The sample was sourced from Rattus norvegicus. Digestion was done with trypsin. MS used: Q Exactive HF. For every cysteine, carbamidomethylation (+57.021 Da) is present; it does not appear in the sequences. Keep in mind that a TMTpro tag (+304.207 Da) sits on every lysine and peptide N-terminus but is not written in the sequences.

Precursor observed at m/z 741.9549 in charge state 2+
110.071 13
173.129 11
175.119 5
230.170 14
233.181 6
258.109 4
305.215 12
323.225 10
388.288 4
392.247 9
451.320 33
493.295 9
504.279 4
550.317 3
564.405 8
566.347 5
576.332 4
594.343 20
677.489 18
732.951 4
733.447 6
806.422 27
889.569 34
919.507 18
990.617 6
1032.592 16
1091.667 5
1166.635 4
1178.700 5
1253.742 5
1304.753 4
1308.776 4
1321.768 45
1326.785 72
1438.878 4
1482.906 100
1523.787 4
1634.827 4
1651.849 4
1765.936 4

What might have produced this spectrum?
STTPDLIK
Reliability: 99%

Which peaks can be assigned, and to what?
451.32 (y1), 564.41 (y2), 677.49 (y3), 889.57 (y5), 990.62 (y6), 1091.67 (y7), 392.25 (b1), 493.30 (b2), 594.34 (b3), 806.42 (b5), 919.51 (b6), 1032.59 (b7), 576.33 (b3-H2O), 566.35 (a3), 732.95 (precursor-H2O²⁺), 733.45 (precursor-NH3²⁺), 1482.91 (precursor), 305.22 (whole tag)

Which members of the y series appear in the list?
y1, y2, y3, y5, y6 and y7.